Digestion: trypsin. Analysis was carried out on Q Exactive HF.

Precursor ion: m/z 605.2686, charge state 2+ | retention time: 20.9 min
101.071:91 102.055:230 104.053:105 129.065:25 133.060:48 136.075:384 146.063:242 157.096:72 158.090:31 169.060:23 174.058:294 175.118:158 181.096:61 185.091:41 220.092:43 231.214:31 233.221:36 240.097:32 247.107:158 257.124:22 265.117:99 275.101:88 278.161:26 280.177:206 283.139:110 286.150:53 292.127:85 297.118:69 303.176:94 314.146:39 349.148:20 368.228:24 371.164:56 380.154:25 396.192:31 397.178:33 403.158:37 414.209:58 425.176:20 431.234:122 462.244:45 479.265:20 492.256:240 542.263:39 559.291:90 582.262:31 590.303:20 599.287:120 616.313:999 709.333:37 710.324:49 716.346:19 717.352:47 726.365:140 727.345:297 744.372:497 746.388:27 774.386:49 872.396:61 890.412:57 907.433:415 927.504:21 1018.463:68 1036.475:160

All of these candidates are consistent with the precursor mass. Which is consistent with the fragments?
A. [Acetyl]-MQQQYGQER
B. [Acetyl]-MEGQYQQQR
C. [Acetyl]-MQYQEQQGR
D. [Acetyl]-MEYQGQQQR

D, peptide [Acetyl]-MEYQGQQQR. The b and y ions that match come to 3 for A, 7 for B, 3 for C and 9 for D.

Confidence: very strong, 99%
Marked peaks:
101.071,imm Q
102.055,imm E
104.053,imm M
136.075,imm Y
146.063,a1
158.090,y1-NH3
174.058,b1
175.118,y1
257.124,internal QQ
275.101,a2
286.150,y2-NH3
292.127,internal YQ
303.176,y2
314.146,internal QGQ
349.148,internal YQG
414.209,y3-NH3
431.234,y3
542.263,y4-NH3
559.291,y4
599.287,y5-NH3
616.313,y5
727.345,y6-NH3
744.372,y6
890.412,y7-NH3
907.433,y7
1018.463,y8-H2O
1036.475,y8